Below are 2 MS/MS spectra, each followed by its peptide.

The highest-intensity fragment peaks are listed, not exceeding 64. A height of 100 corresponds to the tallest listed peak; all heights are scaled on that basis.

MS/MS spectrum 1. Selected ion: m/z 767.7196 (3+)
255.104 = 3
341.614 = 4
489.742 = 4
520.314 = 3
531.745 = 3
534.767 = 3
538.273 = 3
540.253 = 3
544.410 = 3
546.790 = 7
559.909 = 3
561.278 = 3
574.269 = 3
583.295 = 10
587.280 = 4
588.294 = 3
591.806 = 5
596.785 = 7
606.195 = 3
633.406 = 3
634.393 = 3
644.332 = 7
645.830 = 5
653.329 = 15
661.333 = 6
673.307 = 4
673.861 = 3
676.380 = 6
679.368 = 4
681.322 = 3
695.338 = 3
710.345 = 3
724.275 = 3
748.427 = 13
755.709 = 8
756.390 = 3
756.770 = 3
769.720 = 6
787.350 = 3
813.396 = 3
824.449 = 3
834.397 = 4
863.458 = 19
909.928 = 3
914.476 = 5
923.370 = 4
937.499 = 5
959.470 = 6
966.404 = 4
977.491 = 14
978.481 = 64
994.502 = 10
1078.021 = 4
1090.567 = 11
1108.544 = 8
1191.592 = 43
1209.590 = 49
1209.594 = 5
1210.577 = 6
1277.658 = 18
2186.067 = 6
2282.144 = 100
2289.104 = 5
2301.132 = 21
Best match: IITHPNFNGNTLDN(+0.98)DIM(+15.99)LIK with an M+1 precursor
Estimated confidence: highly likely, 90%
Modified residues: deamidation on N14 and oxidation on M17
Explained intensity: 39%
Protein: Trypsin (P00761)
Taxon: Sus scrofa
Precursor neutral mass: 2300.137 Da (M+1 peak)
Labelled peaks:
m/z 520.31: y4
m/z 633.41: y5 +I
m/z 748.43: y6 +D
m/z 863.46: y7 +N(+0.98)
m/z 978.48: y8 +D
m/z 489.74: y8^2
m/z 676.38: b6
m/z 937.50: b8 +FN
m/z 994.50: b9 +G
m/z 1108.54: b10 +N
m/z 1209.59: b11 +T
m/z 834.40: b15^2
m/z 914.48: y8-CH4SO
m/z 588.29: y10-NH3^2
m/z 909.93: y16-NH3^2
m/z 977.49: b9-NH3
m/z 1191.59: b11-H2O
m/z 596.79: b11-NH3^2
m/z 653.33: b12-NH3^2
m/z 710.35: b13-H2O^2

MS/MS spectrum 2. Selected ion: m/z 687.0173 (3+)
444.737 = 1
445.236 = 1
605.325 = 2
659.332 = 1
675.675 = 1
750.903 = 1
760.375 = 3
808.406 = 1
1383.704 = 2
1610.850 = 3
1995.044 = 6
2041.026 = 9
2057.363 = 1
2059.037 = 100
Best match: M(+15.99)TTVHAITATQKTVDGPSGK
Estimated confidence: highly likely, 85%
Modified residues: oxidation on M1
Error: -5.6 ppm
Explained intensity: 84%
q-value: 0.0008
Protein: Glyceraldehyde-3-phosphate dehydrogenase (GAPDH, P04406)
Taxon: Homo sapiens
Precursor neutral mass: 2058.030 Da
Labelled peaks:
m/z 445.24: y5
m/z 659.33: y7 +VD
m/z 760.38: y8 +T
m/z 444.74: y9^2 +K
m/z 1610.85: y16
m/z 1383.70: b13-NH3
m/z 2059.04: p

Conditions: Sample: Homo sapiens. The proteins were cleaved with trypsin. These are CID spectra acquired on timsTOF Pro.